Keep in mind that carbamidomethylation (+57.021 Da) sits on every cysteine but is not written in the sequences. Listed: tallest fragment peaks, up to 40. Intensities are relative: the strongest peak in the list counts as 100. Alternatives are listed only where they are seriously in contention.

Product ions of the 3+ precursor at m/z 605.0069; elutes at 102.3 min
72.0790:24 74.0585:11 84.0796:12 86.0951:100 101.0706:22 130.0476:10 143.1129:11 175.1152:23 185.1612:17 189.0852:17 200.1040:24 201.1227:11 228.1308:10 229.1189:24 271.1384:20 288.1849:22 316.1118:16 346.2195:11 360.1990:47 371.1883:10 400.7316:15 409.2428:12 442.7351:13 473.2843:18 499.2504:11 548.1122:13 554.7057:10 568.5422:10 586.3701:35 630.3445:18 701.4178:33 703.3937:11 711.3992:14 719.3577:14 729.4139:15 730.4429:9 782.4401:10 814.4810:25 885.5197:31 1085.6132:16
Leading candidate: TSVTQLVAQALDLLGQR, secure
Modifications: none
Precursor error: -6.4 ppm
Explained intensity: 66%
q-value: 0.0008
Taxon: Pseudomonas taiwanensis
Order not fixed by the main ion series: T1-S2, V3-L6, A8-Q9, L11-D12, G15-R17
Peak identities:
72.0790 24 immonium V
74.0585 11 none
84.0796 12 none
86.0951 100 immonium L/I
101.0706 22 immonium Q
130.0476 10 none
143.1129 11 none
175.1152 23 none
185.1612 17 none
189.0852 17 b(2)
200.1040 24 AQ internal
201.1227 11 VT internal
228.1308 10 none
229.1189 24 LD internal
271.1384 20 AQA internal
288.1849 22 none
316.1118 16 none
346.2195 11 none
360.1990 47 y(3)
371.1883 10 b(4)-H2O
400.7316 15 none
409.2428 12 none
442.7351 13 none
473.2843 18 y(4)
499.2504 11 b(5)-H2O
548.1122 13 none
554.7057 10 none
568.5422 10 none
586.3701 35 y(5)
630.3445 18 b(6)
701.4178 33 a(7)
703.3937 11 none
711.3992 14 b(7)-H2O
719.3577 14 none
729.4139 15 b(7)
730.4429 9 none
782.4401 10 b(8)-H2O
814.4810 25 y(7)
885.5197 31 y(8)
1085.6132 16 none

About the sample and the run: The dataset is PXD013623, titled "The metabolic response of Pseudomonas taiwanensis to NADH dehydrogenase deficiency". Sample: Pseudomonas taiwanensis. Sample conditions: strain: VLB120; material: cells. The protease here was trypsin. Acquisition was done on 6550 iFunnel Q-TOF LC/MS.